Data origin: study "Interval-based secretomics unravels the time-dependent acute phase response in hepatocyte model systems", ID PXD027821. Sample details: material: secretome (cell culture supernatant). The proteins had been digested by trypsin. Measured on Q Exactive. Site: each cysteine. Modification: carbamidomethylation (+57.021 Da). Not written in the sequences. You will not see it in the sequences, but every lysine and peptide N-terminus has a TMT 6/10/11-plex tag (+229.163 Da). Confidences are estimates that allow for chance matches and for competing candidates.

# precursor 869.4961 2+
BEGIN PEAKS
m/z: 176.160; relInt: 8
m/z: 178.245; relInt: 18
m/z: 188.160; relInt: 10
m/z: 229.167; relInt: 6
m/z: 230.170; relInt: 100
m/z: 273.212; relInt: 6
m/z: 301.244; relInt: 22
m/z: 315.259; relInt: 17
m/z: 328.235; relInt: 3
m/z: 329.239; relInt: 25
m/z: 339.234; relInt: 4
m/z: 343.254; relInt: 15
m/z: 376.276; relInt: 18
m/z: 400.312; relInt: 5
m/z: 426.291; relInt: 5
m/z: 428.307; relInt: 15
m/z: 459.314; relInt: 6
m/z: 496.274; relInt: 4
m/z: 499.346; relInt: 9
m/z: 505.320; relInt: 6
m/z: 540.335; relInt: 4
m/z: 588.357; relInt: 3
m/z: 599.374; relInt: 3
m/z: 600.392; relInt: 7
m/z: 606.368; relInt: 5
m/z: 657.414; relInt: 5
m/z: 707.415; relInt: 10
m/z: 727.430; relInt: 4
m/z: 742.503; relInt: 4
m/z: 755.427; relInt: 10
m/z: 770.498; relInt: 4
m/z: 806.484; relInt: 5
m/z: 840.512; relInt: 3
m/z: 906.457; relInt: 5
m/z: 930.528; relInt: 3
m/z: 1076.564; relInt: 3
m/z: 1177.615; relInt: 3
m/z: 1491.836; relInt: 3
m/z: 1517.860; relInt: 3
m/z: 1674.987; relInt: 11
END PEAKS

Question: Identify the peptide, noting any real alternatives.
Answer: LM[+15.9949]NSQLVTTEK 99%

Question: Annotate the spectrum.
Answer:
376.28 → y1
505.32 → y2
606.37 → y3
707.42 → y4
806.48 → y5
343.25 → b1
588.36 → y3-H2O
426.29 → b2-CH4SO
540.34 → b3-CH4SO
755.43 → b5-CH4SO
315.26 → a1
230.17 → cleaved tag

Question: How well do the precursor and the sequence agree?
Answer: Error +1.6 ppm vs. calculated m/z 869.4947.